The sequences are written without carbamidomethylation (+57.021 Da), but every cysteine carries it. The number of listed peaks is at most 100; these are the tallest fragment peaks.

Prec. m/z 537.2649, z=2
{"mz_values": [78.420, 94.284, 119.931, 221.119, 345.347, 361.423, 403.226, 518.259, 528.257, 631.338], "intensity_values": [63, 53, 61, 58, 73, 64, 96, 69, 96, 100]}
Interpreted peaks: 403.226 = y4+ | 518.259 = y5+ +D | 631.338 = y6+ +L | 528.257 = p-H2O++
Peptide: QGQELDAGQK 90%
Calculated mass: 1072.5149 Da; Error: +0.3 ppm; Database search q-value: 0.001; Protein's organism: Pseudomonas aeruginosa; Neutral mass: 1072.515 Da; Residues whose order the peaks leave open: Q1-E4, A7-K10

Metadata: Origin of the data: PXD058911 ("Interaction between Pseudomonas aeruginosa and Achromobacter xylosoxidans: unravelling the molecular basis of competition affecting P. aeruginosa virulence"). The study's record names Pseudomonas aeruginosa and Achromobacter xylosoxidans. The study examines how interaction with Achromobacter xylosoxidans reduces the virulence of Pseudomonas aeruginosa, using label-free proteomics. The protease here was trypsin. Instrument used: Q Exactive HF.